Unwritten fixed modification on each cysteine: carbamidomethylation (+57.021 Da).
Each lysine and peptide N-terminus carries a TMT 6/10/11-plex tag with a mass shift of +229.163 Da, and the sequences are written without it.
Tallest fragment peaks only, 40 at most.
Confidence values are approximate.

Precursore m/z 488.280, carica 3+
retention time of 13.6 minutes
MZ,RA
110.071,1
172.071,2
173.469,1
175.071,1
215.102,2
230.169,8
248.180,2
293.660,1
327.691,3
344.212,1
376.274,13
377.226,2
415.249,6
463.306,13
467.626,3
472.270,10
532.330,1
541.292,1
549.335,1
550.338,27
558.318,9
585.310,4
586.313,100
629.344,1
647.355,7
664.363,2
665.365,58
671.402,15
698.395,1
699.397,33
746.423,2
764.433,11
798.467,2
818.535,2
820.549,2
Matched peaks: y1 +K = 376.274, y2 +S = 463.306, y3 +S = 550.338, y4 +D = 665.365, y5 +V = 764.433, b2 +GG = 344.212, b3 +A = 415.249, b4 +G = 472.270, b5 +N = 586.313, b6 +I = 699.397, b7 +V = 798.467, y3-H2O = 532.330, y4-H2O = 647.355, y5-H2O = 746.423, a5 = 558.318, a6 = 671.402, int GN = 172.071, int SS = 175.071, int VD = 215.102, cleaved tag = 230.169
ID: GGAGNIVDSSK
Probability correct: 99%
Mods: only the fixed ones | Molecular formula: C56[13C]8H109N15[15N]2O21 | Bond coverage: 9 of 10 | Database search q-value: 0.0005 | Protein: Uncharacterized protein (CTHT_0053670, G0SBI2) | Protein positions: 10-20 | Taxon: Chaetomium thermophilum | Precursor neutral mass: 1461.818 Da | Order not fixed by the main ion series: G1-G2

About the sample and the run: The material is from Thermochaetoides thermophila. Conditions of this sample: strain: CGMCC 3.17990; material: mycelium; medium: CCM medium; time: 3 days growth; temperature: 30, 50 and 55 °C mixed in one TMT set; fraction: 18. The proteins were cleaved with trypsin. Fragmentation: HCD; instrument: Q Exactive Plus.